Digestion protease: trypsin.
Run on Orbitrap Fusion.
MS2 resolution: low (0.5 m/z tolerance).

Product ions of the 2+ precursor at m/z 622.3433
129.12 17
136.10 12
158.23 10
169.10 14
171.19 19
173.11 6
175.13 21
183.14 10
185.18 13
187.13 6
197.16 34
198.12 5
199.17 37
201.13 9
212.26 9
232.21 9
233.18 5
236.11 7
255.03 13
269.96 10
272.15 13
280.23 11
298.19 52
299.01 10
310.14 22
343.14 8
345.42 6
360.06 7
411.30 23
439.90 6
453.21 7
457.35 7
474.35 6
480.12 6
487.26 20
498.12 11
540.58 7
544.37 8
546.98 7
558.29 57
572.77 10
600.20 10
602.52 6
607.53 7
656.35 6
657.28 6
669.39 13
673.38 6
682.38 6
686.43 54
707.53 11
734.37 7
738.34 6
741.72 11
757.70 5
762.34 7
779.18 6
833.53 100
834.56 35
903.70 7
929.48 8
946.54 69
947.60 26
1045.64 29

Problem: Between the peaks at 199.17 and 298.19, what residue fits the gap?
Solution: The gap equals 99.02 and corresponds to valine (V), which has a residue mass of 99.07.

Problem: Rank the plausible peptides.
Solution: TPVLFQAGASPR
Match confidence: 99%

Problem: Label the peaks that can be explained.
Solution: 171.19 a2; 175.13 y1; 199.17 b2; 272.15 y2; 280.23 b3-H2O; 298.19 b3; 411.30 b4; 487.26 y5; 558.29 y6; 669.39 b6-NH3 or y7-NH3; 686.43 y7; 833.53 y8; 834.56 y8 13C; 929.48 y9-NH3; 946.54 y9; 947.60 y9 13C; 1045.64 y10

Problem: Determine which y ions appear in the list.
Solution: y1, y2, y5, y6, y7, y8, y9 and y10.

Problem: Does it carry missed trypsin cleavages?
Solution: The peptide contains none.